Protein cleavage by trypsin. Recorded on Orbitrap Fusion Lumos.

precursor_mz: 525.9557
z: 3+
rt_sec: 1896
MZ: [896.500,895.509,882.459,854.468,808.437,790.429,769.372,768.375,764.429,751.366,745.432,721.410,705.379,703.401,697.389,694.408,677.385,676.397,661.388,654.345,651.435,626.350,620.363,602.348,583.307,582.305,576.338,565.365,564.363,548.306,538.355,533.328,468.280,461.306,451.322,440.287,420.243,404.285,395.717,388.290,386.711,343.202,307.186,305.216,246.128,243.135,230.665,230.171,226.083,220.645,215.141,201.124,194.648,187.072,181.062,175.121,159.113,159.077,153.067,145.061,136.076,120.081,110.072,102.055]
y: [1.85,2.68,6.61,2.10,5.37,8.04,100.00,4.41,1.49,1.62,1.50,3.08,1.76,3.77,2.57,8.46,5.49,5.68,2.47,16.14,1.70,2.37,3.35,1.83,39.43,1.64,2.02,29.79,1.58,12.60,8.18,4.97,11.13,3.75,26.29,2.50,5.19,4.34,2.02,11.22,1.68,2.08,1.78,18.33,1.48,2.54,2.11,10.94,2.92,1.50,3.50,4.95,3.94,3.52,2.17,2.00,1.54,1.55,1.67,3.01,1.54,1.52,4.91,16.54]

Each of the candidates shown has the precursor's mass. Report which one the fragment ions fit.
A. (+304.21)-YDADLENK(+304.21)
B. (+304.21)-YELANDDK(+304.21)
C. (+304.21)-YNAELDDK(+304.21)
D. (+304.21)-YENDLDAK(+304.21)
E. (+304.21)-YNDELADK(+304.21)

Choice A, (+304.21)-YDADLENK(+304.21). Matches among the b and y ions: 8 for A, 2 for B, 2 for C, 2 for D and 2 for E.

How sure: 99%
Ion assignments:
- 102.055: imm E
- 136.076: imm Y
- 159.077: int. DA-CO
- 187.072: int. DA
- 215.141: int. LE-CO
- 243.135: int. LE
- 305.216: whole tag
- 440.287: a1
- 451.322: y1
- 468.280: b1
- 565.365: y2
- 583.307: b2
- 626.350: a3
- 654.345: b3
- 676.397: y3-H2O
- 677.385: y3-NH3
- 694.408: y3
- 751.366: b4-H2O
- 769.372: b4
- 882.459: b5